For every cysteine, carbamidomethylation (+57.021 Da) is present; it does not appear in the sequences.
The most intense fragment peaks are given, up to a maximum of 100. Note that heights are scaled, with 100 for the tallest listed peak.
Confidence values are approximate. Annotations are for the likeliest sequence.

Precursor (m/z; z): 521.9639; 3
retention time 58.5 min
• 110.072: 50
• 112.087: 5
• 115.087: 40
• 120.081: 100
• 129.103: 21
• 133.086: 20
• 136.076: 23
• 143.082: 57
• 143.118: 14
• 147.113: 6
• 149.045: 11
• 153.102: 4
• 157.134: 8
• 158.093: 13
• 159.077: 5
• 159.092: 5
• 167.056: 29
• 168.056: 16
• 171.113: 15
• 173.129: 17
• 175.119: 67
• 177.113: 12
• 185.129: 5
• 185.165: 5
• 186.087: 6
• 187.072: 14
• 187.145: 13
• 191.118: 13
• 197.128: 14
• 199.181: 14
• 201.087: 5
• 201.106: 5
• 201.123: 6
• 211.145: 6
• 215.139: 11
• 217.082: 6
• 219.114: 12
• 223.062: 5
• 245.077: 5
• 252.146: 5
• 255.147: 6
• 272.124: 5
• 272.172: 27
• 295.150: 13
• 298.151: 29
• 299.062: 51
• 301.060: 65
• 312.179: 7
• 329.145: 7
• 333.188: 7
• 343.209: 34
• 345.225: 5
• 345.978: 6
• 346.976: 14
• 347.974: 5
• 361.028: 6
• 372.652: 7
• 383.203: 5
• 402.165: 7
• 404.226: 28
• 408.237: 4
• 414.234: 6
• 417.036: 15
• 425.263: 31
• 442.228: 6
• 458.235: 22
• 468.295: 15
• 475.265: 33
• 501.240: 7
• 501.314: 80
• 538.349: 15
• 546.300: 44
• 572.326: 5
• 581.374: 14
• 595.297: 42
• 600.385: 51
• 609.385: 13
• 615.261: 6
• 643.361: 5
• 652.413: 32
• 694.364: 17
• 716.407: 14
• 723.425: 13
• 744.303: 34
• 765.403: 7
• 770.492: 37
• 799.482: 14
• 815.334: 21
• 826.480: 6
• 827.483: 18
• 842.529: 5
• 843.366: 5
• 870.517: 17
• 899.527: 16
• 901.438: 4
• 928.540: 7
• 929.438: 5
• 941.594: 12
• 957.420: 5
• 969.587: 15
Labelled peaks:
y1: 175.12
y2: 272.17
y3: 343.21
y4: 458.24
y5: 595.30
y5²⁺: 298.15
y6: 694.36
y7: 765.40
y7²⁺: 383.20
b4: 468.30
b5: 581.37
b6: 652.41
b7: 799.48
b8: 870.52
b9: 969.59
y1-NH3: 158.09
y2-NH3: 255.15
a8: 842.53
a9: 941.59
imm H: 110.07
imm R-NH3: 112.09
imm F: 120.08
Ranked matches:
1) RTPLLAFAVHDAPR [almost certain]
Theoretical neutral mass: 1562.8681 Da
Matched intensity: 32%
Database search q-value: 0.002
Species: Paracoccus denitrificans
Stretches of unproven order: R1-L4

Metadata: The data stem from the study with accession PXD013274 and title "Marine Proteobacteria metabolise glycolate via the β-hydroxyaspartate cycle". Sampled organism(s): Paracoccus denitrificans PD1222. Conditions of this sample: strain: PD1222; material: cells; time: mid-exponential phase; extract: SDS lysate, tryptic peptides (SP3). Protease for the digest: trypsin. Acquisition instrument: Q Exactive.